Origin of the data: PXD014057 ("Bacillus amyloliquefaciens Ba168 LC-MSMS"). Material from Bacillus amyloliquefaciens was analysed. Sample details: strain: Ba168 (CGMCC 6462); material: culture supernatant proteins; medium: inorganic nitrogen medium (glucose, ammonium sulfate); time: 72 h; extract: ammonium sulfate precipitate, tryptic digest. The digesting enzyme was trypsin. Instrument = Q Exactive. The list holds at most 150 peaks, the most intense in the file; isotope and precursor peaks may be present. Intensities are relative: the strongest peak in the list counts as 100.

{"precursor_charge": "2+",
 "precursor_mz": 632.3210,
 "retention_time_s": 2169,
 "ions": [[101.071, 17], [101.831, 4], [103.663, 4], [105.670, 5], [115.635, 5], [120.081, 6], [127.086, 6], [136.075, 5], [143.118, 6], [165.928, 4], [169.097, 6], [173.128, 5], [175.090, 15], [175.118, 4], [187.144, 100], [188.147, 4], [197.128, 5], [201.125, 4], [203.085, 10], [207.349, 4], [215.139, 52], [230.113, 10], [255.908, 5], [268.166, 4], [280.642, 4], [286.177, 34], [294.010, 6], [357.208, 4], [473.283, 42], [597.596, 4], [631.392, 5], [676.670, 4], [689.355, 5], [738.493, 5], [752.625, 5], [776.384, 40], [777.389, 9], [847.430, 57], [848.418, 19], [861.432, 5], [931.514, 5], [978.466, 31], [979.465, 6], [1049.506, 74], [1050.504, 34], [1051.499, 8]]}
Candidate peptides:
- TIAMASTDGIQR, 0.99
Modifications: none
Elemental formula: C51H90N16O19S
Theoretical neutral mass: 1262.6289 Da
Precursor error: -1.1 ppm
Explained intensity: 79%
Bond coverage: 7 of 11
Source protein: ATP synthase subunit beta (atpD, A0AAP7N8E0)
Precursor neutral mass: 1262.627 Da
Residues the ladder does not order: T1-I2, T7-D8, G9-Q11
Peak assignments:
175.118  y1
473.283  y4
689.355  y6
776.384  y7
847.430  y8
978.466  y9
1049.506  y10
215.139  b2
286.177  b3
197.128  b2-H2O
268.166  b3-H2O
187.144  a2
175.090  int(AM-CO)
203.085  int(AM)
101.071  imm. Q
188.147  a2 isotope
777.389  y7 isotope
979.465  y9 isotope
1050.504  y10 isotope
1051.499  y10 2nd isotope